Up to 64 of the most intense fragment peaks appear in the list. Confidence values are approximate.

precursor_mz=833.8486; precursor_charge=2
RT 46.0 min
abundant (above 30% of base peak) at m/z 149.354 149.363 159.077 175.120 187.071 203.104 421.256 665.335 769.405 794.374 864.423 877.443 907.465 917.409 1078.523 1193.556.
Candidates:
#1 GEGDDDGNLEEDFVR (99%)
PTMs: none
Chemical formula: C67H99N19O31
Precursor error: +4.3 ppm
Intensity explained: 59%
Bonds covered: 8 of 14
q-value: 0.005
Fragment ions:
ion	m/z
y10	1193.556
y1	175.120
y6	794.374
y9	1078.523
y5	665.335
y7	907.465
b2	187.071
y3	421.256
a2	159.077

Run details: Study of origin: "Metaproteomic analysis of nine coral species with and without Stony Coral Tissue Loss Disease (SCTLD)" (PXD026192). Experimental condition: organism: Diploria labyrinthiformis; material: coral nubbin (tissue with skeleton). Proteolysis: trypsin. Tandem mass spectra were obtained on Orbitrap Fusion Lumos.